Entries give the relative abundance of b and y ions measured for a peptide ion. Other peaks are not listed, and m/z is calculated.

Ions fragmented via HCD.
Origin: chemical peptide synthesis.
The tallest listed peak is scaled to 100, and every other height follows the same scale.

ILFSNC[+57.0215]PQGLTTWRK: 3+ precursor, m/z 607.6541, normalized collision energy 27
[147.113,1] (y1),
[227.175,20] (b2),
[303.214,2] (y2),
[346.198,1] (y5^2+),
[374.244,1] (b3),
[489.293,1] (y3),
[543.806,6] (y9^2+),
[590.341,2] (y4),
[623.822,6] (y10^2+),
[680.843,9] (y11^2+),
[691.389,5] (y5),
[724.359,26] (y12^2+),
[797.893,100] (y13^2+),
[804.473,1] (y6),
[854.435,18] (y14^2+),
[861.494,4] (y7),
[989.553,2] (y8),
[1086.605,10] (y9),
[1246.636,1] (y10)

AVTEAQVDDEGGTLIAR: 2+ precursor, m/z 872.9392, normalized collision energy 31
[171.113,21] (b2),
[175.119,11] (y1),
[246.156,20] (y2),
[272.160,17] (b3),
[359.240,11] (y3),
[401.203,17] (b4),
[472.240,18] (b5),
[472.324,7] (y4),
[573.372,4] (y5),
[600.299,16] (b6),
[630.393,8] (y6),
[672.841,2] (y13^2+),
[687.415,31] (y7),
[699.367,10] (b7),
[787.886,2] (y15^2+),
[814.394,1] (b8),
[816.457,25] (y8),
[929.421,2] (b9),
[931.484,33] (y9),
[1046.511,100] (y10),
[1058.464,1] (b10),
[1145.580,75] (y11),
[1273.638,43] (y12),
[1344.675,35] (y13),
[1386.638,1] (b14),
[1473.718,9] (y14),
[1574.766,7] (y15)

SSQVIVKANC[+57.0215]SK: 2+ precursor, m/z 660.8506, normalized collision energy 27
[147.113,6] (y1),
[175.071,5] (b2),
[234.145,10] (y2),
[303.130,42] (b3),
[394.175,6] (y3),
[402.198,78] (b4),
[403.713,1] (y7^2+),
[460.255,8] (y8^2+),
[508.218,15] (y4),
[509.789,18] (y9^2+),
[515.282,37] (b5),
[573.819,35] (y10^2+),
[579.255,40] (y5),
[614.351,18] (b6),
[617.335,17] (y11^2+),
[707.350,62] (y6),
[806.419,94] (y7),
[813.483,7] (b8),
[919.503,100] (y8),
[927.526,3] (b9),
[1018.571,37] (y9),
[1087.556,3] (b10),
[1146.630,3] (y10),
[1174.589,4] (b11)

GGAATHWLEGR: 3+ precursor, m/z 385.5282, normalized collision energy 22
[115.050,13] (b2),
[175.119,1] (y1),
[186.087,11] (b3),
[232.140,7] (y2),
[248.119,1] (b6^2+),
[257.124,2] (b4),
[330.677,1] (y5^2+),
[361.183,11] (y3),
[399.206,26] (y6^2+),
[449.730,45] (y7^2+),
[474.267,11] (y4),
[485.249,100] (y8^2+),
[495.231,1] (b6),
[520.767,63] (y9^2+),
[549.278,5] (y10^2+),
[660.346,22] (y5),
[681.310,1] (b7),
[794.394,1] (b8),
[797.405,3] (y6),
[898.453,1] (y7)

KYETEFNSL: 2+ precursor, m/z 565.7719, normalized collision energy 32
[132.102,80] (y1),
[219.134,100] (y2),
[292.166,12] (b2),
[421.208,33] (b3),
[500.225,9] (b8^2+),
[522.256,17] (b4),
[651.298,76] (b5),
[798.367,71] (b6),
[912.410,51] (b7),
[999.442,23] (b8)

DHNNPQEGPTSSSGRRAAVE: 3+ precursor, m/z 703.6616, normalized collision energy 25
[148.060,2] (y1),
[253.093,62] (b2),
[367.136,18] (b3),
[481.179,33] (b4),
[578.232,2] (b5),
[609.315,2] (y12^2+),
[637.826,25] (y13^2+),
[702.347,6] (y14^2+),
[706.290,2] (b6),
[766.377,6] (y15^2+),
[814.903,100] (y16^2+),
[835.333,5] (b7),
[871.924,46] (y17^2+),
[928.946,81] (y18^2+)

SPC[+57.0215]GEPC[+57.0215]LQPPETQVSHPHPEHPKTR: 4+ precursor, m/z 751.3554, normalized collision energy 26
[175.119,3] (y1),
[185.092,2] (b2),
[276.167,2] (y2),
[501.314,3] (y4),
[517.271,2] (y13^3+),
[531.187,13] (b5),
[549.794,6] (y9^2+),
[618.323,2] (y10^2+),
[626.319,2] (y16^3+),
[658.670,100] (y17^3+),
[711.373,2] (y12^2+),
[788.270,26] (b7),
[824.745,5] (y21^3+),
[825.927,5] (y14^2+),
[864.469,9] (y7),
[890.448,3] (y15^2+),
[901.354,11] (b8),
[938.974,26] (y16^2+),
[987.501,96] (y17^2+),
[1029.413,19] (b9),
[1051.530,2] (y18^2+),
[1098.580,3] (y9)

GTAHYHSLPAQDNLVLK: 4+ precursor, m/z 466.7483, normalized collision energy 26
[147.113,45] (y1),
[159.076,4] (b2),
[236.678,3] (y4^2+),
[260.197,53] (y2),
[359.265,57] (y3),
[377.667,20] (b7^2+),
[434.209,100] (b8^2+),
[472.349,30] (y4),
[482.735,51] (b9^2+),
[518.254,95] (b10^2+),
[530.236,3] (b5),
[582.283,16] (b11^2+),
[586.392,20] (y5),
[639.797,29] (b12^2+),
[667.295,6] (b6),
[696.818,27] (b13^2+),
[701.419,44] (y6),
[749.407,27] (y13^2+),
[753.360,13] (b14^2+),
[754.327,8] (b7),
[867.411,54] (b8),
[1035.501,4] (b10)

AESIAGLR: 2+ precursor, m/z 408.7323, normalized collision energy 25
[175.119,4] (y1),
[201.087,38] (b2),
[208.634,1] (y4^2+),
[265.176,1] (y5^2+),
[288.119,10] (b3),
[288.203,1] (y2),
[308.692,1] (y6^2+),
[345.224,17] (y3),
[373.214,2] (y7^2+),
[401.203,1] (b4),
[416.262,52] (y4),
[472.240,1] (b5),
[529.346,15] (y5),
[616.378,100] (y6),
[745.420,3] (y7)

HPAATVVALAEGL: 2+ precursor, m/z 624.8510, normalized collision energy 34
[132.102,31] (y1),
[189.123,32] (y2),
[235.119,14] (b2),
[306.156,2] (b3),
[318.166,7] (y3),
[338.692,35] (b7^2+),
[374.211,62] (b8^2+),
[377.193,5] (b4),
[389.203,4] (y4),
[430.753,21] (b9^2+),
[466.272,5] (b10^2+),
[478.241,6] (b5),
[577.309,27] (b6),
[676.378,41] (b7),
[747.415,100] (b8),
[860.499,29] (b9),
[931.536,16] (b10),
[1060.579,4] (b11),
[1117.600,2] (b12)